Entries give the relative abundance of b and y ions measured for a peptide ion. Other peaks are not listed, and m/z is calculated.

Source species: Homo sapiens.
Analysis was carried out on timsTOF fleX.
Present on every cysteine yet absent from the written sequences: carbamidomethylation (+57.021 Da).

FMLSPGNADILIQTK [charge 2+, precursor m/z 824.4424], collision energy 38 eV
747.349 46 b7
830.498 37 y7
901.535 28 y8
1015.578 44 y9
1046.498 100 b10
1072.600 18 y10
1159.582 63 b11
1169.652 70 y11

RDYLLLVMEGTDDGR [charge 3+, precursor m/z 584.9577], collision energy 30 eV
620.263 34 y6
873.519 31 b7
880.346 40 y8
979.415 100 y9
1004.560 19 b8
1092.499 15 y10

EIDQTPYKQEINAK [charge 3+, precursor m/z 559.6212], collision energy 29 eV
684.320 40 b6
717.865 15 y12²⁺
993.536 63 y8
1090.589 15 y9
1103.537 100 b9

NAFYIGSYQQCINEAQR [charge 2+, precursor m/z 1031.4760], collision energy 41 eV
890.415 57 y7
916.420 24 b8
1018.473 100 y8
1044.479 96 b9
1146.532 57 y9

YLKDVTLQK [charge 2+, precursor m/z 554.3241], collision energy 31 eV
703.398 100 y6
831.493 22 y7
833.477 17 b7
944.578 50 y8
961.535 17 b8

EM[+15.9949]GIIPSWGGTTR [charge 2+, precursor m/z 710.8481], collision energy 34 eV
764.369 27 y7
861.421 91 y8
930.439 45 b8
974.505 100 y9
1144.611 72 y11

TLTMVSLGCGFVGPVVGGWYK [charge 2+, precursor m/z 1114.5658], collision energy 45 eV
905.488 40 y8
962.509 100 y9
963.464 25 b9
1020.485 11 b10
1061.578 29 y10
1167.554 19 b11
1208.646 9 y11
1266.622 29 b12

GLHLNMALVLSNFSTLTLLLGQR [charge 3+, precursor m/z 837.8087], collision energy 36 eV
850.460 39 b8
913.583 36 y8
949.529 68 b9
963.529 61 b18²⁺
1014.631 79 y9
1020.072 83 b19²⁺
1101.663 100 y10

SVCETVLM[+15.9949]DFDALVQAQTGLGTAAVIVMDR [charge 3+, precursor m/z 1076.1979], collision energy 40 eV
803.444 13 y7
865.467 43 y17²⁺
874.482 13 y8
936.417 62 b8
957.527 14 y19²⁺
975.529 52 y9
1015.041 58 y20²⁺
1032.551 100 y10
1051.443 57 b9
1145.635 80 y11
1198.512 29 b10
1202.656 32 y12

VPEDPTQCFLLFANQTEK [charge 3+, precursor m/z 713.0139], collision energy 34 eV
800.395 18 y13²⁺
837.410 14 y7
927.388 41 b8
950.494 100 y8
1019.483 14 y17²⁺
1063.578 21 y9
1074.456 80 b9
1187.540 80 b10

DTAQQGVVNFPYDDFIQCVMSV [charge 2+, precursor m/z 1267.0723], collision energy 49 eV
723.316 30 y6
799.394 32 b8
913.437 36 b9
983.469 17 y8
1060.506 100 b10
1098.496 32 y9